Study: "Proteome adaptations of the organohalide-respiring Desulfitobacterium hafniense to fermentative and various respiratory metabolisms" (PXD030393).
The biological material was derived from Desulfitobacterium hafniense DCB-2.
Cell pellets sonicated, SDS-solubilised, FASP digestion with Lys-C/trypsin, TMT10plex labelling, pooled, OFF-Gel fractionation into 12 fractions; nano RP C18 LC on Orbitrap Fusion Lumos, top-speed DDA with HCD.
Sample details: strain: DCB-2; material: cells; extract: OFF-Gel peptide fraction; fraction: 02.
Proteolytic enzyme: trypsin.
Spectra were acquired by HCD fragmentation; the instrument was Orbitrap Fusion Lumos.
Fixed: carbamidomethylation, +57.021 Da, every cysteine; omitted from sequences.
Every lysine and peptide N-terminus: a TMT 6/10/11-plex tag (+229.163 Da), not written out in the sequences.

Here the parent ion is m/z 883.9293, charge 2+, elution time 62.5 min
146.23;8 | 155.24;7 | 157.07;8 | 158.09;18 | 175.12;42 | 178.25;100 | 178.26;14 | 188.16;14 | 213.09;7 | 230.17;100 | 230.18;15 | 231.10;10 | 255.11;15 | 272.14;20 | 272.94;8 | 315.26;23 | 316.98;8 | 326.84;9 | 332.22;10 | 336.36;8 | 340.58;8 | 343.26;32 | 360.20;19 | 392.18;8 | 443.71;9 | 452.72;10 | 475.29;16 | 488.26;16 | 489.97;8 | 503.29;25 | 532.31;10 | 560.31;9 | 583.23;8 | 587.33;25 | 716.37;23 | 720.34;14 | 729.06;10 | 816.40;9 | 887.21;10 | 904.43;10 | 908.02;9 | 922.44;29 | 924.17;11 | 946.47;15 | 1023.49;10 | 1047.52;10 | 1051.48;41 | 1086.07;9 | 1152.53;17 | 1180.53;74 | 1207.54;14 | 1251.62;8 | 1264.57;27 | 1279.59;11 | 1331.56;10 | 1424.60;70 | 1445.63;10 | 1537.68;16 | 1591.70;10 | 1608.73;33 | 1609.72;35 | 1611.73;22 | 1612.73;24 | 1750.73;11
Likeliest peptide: LCGCTTEEVQANR
Estimated confidence: 99%
Lower-ranked matches: n/a
Chemical formula: C67[13C]4H120N21[15N]O26S2
Precursor error: +8.5 ppm
Share of listed intensity explained: 59%
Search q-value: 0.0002
Protein: Bifunctional NAD(P)H-hydrate repair enzyme (nnrD, B8G279)
Location: 398-410
Organism: Desulfitobacterium hafniense
Precursor neutral mass: 1765.844 Da
Order taken from the database: A11-N12
Assigned peaks: 175.12 [y1+ +R] | 360.20 [y3+ +AN] | 488.26 [y4+ +Q] | 587.33 [y5+ +V] | 716.37 [y6+ +E] | 946.47 [y8+ +TE] | 1047.52 [y9+ +T] | 1207.54 [y10+ +C] | 1264.57 [y11+ +G] | 1424.60 [y12+ +C] | 343.26 [b1+ +L] | 503.29 [b2+ +C] | 560.31 [b3+ +G] | 720.34 [b4+ +C] | 922.44 [b6+ +TT] | 1051.48 [b7+ +E] | 1180.53 [b8+ +E] | 1279.59 [b9+ +V] | 158.09 [y1-NH3+] | 272.14 [y2-NH3+] | 904.43 [b6-H2O+] | 315.26 [a1+] | 475.29 [a2+] | 532.31 [a3+] | 1023.49 [a7+] | 1152.53 [a8+] | 213.09 [TE-H2O internal] | 231.10 [TE internal] | 230.17 [intact tag]